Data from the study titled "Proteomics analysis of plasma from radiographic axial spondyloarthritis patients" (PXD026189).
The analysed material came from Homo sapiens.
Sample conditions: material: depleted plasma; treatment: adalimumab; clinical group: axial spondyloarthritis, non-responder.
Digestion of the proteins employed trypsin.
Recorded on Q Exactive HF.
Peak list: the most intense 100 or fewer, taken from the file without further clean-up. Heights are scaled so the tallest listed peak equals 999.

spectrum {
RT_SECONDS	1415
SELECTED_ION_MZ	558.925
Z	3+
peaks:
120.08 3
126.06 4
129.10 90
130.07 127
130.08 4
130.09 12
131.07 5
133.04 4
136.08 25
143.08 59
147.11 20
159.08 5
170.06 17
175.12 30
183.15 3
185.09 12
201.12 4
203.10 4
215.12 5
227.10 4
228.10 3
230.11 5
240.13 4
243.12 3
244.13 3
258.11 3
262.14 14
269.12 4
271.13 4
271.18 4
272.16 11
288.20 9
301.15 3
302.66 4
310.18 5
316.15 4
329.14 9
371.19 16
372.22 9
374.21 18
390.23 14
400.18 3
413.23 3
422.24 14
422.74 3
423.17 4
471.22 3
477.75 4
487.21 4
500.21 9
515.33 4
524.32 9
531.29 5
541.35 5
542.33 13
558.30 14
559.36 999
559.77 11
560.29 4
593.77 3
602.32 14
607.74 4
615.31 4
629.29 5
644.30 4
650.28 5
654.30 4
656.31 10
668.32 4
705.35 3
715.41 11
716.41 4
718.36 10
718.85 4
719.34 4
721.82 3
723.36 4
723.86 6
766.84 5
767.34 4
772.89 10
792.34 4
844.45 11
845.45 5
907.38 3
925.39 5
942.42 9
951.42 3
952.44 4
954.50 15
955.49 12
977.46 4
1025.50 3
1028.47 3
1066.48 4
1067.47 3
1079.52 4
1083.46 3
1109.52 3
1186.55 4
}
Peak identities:
- 147.11: y1 +K
- 262.14: y2 +D
- 390.23: y3 +K
- 1028.47: y7
- 1186.55: y9 +GT
- 593.77: y9 2+
- 644.30: y10 2+ +T
- 766.84: y13 2+ +SGT
- 143.08: b2 +AA
- 230.11: b3 +S
- 129.10: y1-H2O
- 130.09: y1-NH3
- 244.13: y2-H2O
- 372.22: y3-H2O
- 269.12: b4-H2O
- 471.22: b6-H2O
- 629.29: b8-H2O
- 792.34: b9-H2O
- 136.08: imm(Y)
- 767.34: y13 2+ 13C
Best candidate: AASGTTGTYQEW[Dioxidation]KDK
Estimated confidence: 0.80
Competing matches: anything else (prob. 0.20)